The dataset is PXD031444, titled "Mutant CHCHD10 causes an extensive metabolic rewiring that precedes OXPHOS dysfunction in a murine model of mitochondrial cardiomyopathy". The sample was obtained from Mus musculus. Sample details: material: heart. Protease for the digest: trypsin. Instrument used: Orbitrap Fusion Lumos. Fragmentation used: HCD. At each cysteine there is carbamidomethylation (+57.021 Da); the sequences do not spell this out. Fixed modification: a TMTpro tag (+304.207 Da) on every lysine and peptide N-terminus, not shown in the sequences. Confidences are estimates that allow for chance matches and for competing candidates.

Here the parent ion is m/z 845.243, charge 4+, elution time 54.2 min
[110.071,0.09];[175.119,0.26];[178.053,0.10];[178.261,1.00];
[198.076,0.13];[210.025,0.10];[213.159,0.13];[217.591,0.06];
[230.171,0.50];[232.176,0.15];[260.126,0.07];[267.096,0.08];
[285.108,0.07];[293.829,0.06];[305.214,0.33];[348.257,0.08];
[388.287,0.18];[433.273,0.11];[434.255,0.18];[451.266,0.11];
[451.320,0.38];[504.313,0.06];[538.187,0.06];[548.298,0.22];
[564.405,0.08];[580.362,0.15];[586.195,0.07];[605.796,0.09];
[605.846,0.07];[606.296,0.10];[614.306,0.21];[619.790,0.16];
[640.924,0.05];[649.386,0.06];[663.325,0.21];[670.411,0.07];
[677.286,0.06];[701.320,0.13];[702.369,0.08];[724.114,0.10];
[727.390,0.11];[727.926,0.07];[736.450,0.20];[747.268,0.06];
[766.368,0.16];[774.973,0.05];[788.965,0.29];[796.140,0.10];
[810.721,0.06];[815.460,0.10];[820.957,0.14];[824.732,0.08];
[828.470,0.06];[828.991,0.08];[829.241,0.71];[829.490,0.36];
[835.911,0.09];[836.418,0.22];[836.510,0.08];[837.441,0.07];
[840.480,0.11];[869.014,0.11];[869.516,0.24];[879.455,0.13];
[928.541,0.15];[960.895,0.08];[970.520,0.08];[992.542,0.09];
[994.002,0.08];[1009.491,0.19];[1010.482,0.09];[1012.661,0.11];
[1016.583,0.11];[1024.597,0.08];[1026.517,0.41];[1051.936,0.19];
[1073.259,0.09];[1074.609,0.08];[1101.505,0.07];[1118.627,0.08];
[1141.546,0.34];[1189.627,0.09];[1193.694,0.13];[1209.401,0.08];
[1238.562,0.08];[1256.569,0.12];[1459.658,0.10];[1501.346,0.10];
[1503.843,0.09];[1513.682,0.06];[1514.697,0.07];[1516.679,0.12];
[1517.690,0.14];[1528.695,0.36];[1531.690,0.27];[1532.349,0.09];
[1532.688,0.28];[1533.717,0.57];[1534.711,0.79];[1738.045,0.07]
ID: EGM(+15.99)QLISEKPETEAVVKEK (90%)
Modifications: oxidation on M3
Molecular formula: C124[13C]28H257N27[15N]8O46S
Calculated mass: 3376.9270 Da
Explained intensity: 24%
Bond coverage: 9 of 18
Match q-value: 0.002
Source protein: Spectrin beta chain, non-erythrocytic 1 (Sptbn1, Q62261)
Taxon: Mus musculus
Neutral mass: 3376.943 Da
Ions assigned: intact tag = 305.214, b1 = 434.255, y1 = 451.320, y2 = 580.362, b4-CH4SO = 702.369, y11³⁺ = 724.114, b4 = 766.368, y13³⁺ = 796.140, b5-CH4SO = 815.460, b9²⁺ = 820.957, p-CH4SO⁴⁺ = 829.241, p-CH4SO⁴⁺ iso1 = 829.490, y10²⁺ = 869.516, b5 = 879.455, b6-CH4SO = 928.541, b6 = 992.542, y3 = 1012.661, y13²⁺ = 1193.694, y10 = 1738.045